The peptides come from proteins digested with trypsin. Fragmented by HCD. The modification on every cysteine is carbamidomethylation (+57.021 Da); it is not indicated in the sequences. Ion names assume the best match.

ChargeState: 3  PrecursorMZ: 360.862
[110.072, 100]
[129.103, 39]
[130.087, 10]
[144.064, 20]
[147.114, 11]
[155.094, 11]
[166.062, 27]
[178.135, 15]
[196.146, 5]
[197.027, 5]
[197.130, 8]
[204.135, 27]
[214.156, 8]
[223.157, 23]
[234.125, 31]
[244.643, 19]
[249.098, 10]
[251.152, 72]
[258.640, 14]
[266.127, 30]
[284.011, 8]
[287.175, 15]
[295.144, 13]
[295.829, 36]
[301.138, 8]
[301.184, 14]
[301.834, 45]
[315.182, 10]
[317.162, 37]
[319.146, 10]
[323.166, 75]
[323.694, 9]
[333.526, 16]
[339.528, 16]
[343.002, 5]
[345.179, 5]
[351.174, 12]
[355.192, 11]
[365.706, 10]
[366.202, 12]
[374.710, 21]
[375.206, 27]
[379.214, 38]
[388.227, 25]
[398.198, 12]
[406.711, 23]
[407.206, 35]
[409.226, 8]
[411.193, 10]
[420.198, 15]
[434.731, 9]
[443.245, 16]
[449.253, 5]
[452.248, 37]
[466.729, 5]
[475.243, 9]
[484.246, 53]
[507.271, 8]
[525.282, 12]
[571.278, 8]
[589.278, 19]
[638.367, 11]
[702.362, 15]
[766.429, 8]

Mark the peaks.
110.072,imm. H
129.103,y1-18
130.087,y1-17
147.114,y1
204.135,y2
223.157,a2
251.152,b2
287.175,y3-64
295.144,y5^2
315.182,b5^2
323.166,y8^3
339.528,prec-64^3
351.174,y3
365.706,b6^2
379.214,b3
406.711,y7-18^2
407.206,y7-17^2
452.248,y8-64^2
475.243,y8-18^2
484.246,y8^2
525.282,y5-64
589.278,y5
638.367,y6-64
702.362,y6
766.429,y7-64

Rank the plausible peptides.
1. LHQLHTM[Oxidation]GK	almost certain